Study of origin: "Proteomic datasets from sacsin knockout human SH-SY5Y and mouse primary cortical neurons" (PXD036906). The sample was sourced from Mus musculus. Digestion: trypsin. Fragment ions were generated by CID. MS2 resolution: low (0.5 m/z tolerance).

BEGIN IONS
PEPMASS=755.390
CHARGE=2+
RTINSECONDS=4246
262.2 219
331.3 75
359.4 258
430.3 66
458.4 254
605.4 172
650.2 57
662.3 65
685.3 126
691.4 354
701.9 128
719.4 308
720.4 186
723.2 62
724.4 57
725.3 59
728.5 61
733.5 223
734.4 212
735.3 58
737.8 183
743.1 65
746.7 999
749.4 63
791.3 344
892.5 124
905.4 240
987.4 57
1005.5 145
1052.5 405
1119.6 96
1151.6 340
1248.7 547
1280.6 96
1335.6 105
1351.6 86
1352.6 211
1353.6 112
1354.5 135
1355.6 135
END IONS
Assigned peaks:
  262.2 y2+
  719.4 y6+
  905.4 y8+
  1052.5 y9+
  1151.6 y10+
  359.4 b1+
  458.4 b2+
  605.4 b3+
  662.3 b4+
  791.3 b5+
  892.5 b6+
  1005.5 b7+
  1119.6 b8+
  1248.7 b9+
  1335.6 b10+
  987.4 b7-H2O+
  331.3 a1+
  430.3 a2+
  746.7 precursor-H2O++
  720.4 y6+ isotope
Candidate sequences: {"[+229.1629]-EVFGETLNESR": "confident, 99%"}
Modified residues: a TMT 6/10/11-plex tag on the N-terminus
Intensity explained: 67%
Cleavages seen: 10 of 10
Source protein: BTB/POZ domain-containing protein KCTD16 (Kctd16, Q5DTY9)
Residues: 203-213
Species: Mus musculus
Neutral mass: 1508.765 Da
Order not shown by the fragments: none